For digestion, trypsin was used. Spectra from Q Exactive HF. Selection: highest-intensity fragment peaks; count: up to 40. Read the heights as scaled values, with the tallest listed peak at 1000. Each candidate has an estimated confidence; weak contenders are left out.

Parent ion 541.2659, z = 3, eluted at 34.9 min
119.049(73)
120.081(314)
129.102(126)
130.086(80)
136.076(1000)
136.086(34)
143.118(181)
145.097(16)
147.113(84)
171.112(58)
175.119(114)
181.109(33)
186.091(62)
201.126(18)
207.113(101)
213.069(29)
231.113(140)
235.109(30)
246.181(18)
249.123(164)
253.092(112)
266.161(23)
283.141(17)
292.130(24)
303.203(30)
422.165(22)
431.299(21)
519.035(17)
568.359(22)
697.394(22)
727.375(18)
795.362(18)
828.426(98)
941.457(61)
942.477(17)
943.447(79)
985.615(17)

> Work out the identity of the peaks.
[(147.113, "y1+"), (246.181, "y2+"), (303.203, "y3+"), (431.299, "y4+"), (568.359, "y5+"), (697.394, "y6+"), (941.457, "y8+"), (129.102, "y1-H2O+"), (130.086, "y1-NH3+"), (422.165, "b3-H2O+"), (249.123, "a2+"), (143.118, "int. GL-CO"), (171.112, "int. GL"), (207.113, "int. YA-CO"), (235.109, "int. YA"), (266.161, "int. HK"), (292.130, "int. YAG"), (120.081, "imm(F)"), (136.076, "imm(Y)")]

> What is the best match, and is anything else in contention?
EFYAGLDEEHKGVK, 0.99

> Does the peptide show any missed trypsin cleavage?
1 skipped, after K11.

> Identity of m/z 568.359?
The ion y5+ accounts for m/z 568.359: the last 5 residues (HKGVK), charge 1+.

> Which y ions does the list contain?
y1, y2, y3, y4, y5, y6 and y8.

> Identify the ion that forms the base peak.
The peak at m/z 136.076 is assigned to imm(Y), which represents the immonium ion of tyrosine.